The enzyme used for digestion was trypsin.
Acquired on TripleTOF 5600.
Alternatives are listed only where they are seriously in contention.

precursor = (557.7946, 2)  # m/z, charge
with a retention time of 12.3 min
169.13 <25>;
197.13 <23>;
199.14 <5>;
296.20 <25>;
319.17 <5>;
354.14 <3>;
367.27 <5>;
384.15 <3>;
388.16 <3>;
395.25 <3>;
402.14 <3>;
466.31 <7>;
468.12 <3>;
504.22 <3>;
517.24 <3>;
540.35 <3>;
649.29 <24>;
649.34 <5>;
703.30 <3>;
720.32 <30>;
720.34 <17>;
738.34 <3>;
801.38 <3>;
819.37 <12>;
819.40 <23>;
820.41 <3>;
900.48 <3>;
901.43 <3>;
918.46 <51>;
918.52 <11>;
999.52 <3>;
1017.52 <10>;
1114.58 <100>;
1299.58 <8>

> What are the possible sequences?
* PVVVANSEGSR	99%

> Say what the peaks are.
a2 at 169.13 | b2 at 197.13 | internal-VV at 199.14 | b3 at 296.20 | y3 at 319.17 | b5 at 466.31 | y5-H2O at 517.24 | y6 at 649.29 | y7-NH3 at 703.30 | y7 at 720.32 | y8-H2O at 801.38 | y8 at 819.40 | y9-NH3 at 901.43 | y9 at 918.46 | y10-H2O at 999.52 | y10 at 1017.52 | precursor at 1114.58

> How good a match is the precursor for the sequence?
From the calculated m/z, 557.7962, an error of -2.9 ppm follows.